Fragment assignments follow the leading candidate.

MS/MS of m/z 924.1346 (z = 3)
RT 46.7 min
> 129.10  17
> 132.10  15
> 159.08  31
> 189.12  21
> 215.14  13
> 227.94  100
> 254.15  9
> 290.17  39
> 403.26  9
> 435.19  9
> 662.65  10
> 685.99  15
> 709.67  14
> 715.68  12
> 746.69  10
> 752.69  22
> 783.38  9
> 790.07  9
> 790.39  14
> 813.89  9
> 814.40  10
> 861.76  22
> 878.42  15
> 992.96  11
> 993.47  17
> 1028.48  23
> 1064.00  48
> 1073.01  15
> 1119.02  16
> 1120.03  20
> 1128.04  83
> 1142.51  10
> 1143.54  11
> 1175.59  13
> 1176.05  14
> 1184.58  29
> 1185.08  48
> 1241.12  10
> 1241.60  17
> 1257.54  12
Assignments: b20²⁺ at 1128.04, b19²⁺ at 1064.00, b21²⁺+i at 1185.08, y3 at 290.17, internal TG at 159.08, b21²⁺ at 1184.58, b18²⁺ at 1028.48, y2 at 189.12, b17²⁺+i at 993.47, b20-H2O²⁺ at 1119.02, y1 at 132.10, b21-NH3²⁺ at 1176.05, internal LT at 215.14, b21-H2O²⁺ at 1175.59, b11 at 1257.54, b17²⁺ at 992.96, b10 at 1142.51, b22²⁺ at 1241.12, y4 at 403.26, b7 at 783.38, b14²⁺ at 813.89
Rank 1: AKDYPAHTEEDKQIQTEAAQLLTGL - secure, 99%
Modifications: none | Monoisotopic mass: 2769.3821 Da | Error: -0.0 ppm | Share of listed intensity explained: 58% | Bond coverage: 12 of 24 | Protein: Regulator of microtubule dynamics protein 1 (Rmdn1, A0AAX6P2C1) | Precursor neutral mass: 2769.382 Da | Order taken from the database: A1-H7, T8-E10, K12-I14, Q15-E17

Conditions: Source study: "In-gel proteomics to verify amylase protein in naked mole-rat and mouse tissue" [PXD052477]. Organisms in this study: Mus musculus and Heterocephalus glaber. Recorded for this sample: extract: in-gel tryptic digest. Digestion: trypsin. Fragmentation was carried out by HCD, with Orbitrap Exploris 480 as the instrument.